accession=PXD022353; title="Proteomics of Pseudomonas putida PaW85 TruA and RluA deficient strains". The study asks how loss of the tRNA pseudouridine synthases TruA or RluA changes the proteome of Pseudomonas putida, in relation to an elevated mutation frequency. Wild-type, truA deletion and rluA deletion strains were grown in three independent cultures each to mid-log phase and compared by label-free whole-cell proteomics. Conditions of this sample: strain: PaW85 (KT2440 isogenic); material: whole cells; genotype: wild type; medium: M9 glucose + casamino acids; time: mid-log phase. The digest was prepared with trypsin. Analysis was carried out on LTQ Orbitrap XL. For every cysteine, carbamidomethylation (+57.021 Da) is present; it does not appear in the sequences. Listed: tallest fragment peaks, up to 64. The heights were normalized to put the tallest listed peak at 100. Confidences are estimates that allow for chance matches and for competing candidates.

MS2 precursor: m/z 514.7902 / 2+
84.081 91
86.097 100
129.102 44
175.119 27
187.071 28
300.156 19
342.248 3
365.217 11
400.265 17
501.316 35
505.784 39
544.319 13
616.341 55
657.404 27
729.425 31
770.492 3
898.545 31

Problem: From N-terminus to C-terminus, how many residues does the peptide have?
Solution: 9 residues long.

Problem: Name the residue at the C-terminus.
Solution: That is arginine (R).

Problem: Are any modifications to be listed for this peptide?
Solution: No modification to report.

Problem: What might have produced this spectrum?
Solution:
- EGLLDTPKR - high, 99%

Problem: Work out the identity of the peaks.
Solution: 84.081 [K-NH3 immonium], 86.097 [L/I immonium], 175.119 [y1+], 187.071 [b2+], 300.156 [b3+], 365.217 [y6++], 400.265 [y3+], 501.316 [y4+], 505.784 [parent-H2O++], 616.341 [y5+], 729.425 [y6+]

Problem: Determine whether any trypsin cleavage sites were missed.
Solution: 1 altogether: after K8.

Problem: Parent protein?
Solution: GTP cyclohydrolase 1 1 (folE1, Q88LV4), residues 30 to 38.